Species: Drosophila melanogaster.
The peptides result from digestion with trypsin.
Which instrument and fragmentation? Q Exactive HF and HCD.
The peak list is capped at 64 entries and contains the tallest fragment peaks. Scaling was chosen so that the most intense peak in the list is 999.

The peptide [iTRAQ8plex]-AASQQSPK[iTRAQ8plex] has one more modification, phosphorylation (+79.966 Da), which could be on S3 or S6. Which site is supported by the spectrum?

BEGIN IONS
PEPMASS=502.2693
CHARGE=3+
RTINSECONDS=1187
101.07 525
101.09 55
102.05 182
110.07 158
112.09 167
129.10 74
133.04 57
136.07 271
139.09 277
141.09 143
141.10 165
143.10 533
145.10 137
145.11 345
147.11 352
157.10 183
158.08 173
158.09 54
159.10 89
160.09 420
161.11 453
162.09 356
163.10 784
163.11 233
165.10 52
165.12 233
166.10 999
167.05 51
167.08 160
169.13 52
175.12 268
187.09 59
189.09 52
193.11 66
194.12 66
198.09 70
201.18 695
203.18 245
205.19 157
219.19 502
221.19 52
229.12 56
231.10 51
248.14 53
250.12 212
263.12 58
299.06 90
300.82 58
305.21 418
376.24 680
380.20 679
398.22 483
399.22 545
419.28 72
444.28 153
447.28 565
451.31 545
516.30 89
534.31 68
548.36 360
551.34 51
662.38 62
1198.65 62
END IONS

b3 at 534.31 and b4 at 662.38 can be matched with the modification on S6, but not with it on S3. Site: S6. Peptide: [iTRAQ8plex]-AASQQS[Phospho]PK[iTRAQ8plex].

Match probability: 0.99
Peaks accounted for:
101.07	immonium Q
376.24	b1
419.28	a2
447.28	b2
451.31	y1
516.30	b3-H2O
534.31	b3
548.36	y2
662.38	b4